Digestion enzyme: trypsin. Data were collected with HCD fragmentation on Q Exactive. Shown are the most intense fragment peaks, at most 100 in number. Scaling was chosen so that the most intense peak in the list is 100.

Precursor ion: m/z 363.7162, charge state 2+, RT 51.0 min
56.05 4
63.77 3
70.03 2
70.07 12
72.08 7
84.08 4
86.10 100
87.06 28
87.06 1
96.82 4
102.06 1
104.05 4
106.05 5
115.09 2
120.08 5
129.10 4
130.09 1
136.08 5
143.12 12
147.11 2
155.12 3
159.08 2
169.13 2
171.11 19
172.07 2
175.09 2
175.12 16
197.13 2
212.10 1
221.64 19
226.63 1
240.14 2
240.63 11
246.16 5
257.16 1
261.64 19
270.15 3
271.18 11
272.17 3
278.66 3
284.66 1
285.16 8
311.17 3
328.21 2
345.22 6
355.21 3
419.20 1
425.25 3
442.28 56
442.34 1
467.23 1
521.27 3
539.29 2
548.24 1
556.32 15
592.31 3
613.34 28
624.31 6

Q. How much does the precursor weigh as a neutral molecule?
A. The m/z less the proton mass (1.00728), all multiplied by 2, is 725.418 Da.

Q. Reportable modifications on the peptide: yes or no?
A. Modifications to report: none.

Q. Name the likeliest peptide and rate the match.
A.
  LGNPVAR (confidence 99%)

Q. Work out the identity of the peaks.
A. y(1) = 175.12 | y(2) = 246.16 | y(3) = 345.22 | y(4) = 442.28 | y(4)^2 = 221.64 | y(5) = 556.32 | y(5)^2 = 278.66 | y(6) = 613.34 | b(2) = 171.11 | b(3) = 285.16 | y(4)-NH3 = 425.25 | y(5)-NH3 = 539.29 | y(5)-NH3^2 = 270.15 | a(2) = 143.12 | a(3) = 257.16 | precursor-NH3^2 = 355.21 | PV-CO internal = 169.13 | GN internal = 172.07 | PV internal = 197.13 | NP internal = 212.10 | NPV internal = 311.17 | Imm-P = 70.07 | Imm-V = 72.08 | Imm-L/I = 86.10 | Imm-N = 87.06

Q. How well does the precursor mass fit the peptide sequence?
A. Computed m/z 363.7165, giving -0.8 ppm error.

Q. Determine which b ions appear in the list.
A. b2 and b3.

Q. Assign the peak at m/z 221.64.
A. m/z 221.64 is labelled y(4)^2, which refers to the last 4 residues (PVAR), charge 2+.

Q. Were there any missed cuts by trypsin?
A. No missed cleavages.